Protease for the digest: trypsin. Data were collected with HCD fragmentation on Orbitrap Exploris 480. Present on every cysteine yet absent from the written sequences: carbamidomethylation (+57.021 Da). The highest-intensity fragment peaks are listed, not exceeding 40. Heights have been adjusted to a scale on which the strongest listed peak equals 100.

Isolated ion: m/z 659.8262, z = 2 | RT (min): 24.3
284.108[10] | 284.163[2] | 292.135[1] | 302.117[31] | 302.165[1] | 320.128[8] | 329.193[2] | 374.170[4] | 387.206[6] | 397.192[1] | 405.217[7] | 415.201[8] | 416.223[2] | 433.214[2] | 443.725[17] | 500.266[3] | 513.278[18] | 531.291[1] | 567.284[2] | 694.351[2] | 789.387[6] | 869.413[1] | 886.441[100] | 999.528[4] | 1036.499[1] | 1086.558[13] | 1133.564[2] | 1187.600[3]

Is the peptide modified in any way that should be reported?
No reportable modification.

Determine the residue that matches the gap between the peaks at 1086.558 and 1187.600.
Delta = 101.042; match: threonine (T) (residue mass 101.048).

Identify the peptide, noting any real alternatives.
MTSLPEFPSPGR - very strong

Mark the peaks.
886.441: y8; 302.117: b3-H2O; 513.278: y5; 443.725: y8(2+); 1086.558: y10; 320.128: b3; 415.201: b4-H2O; 405.217: a4; 789.387: y7; 374.170: int PEF; 999.528: y9; 1187.600: y11; 500.266: y9(2+); 329.193: y3; 433.214: b4; 416.223: y4; 869.413: y8-NH3; 292.135: a3
Likely co-fragmented peptide: WPNDLYLQDR [z=2] - 531.291: y4; 694.351: y5; 1036.499: y8; 1133.564: y9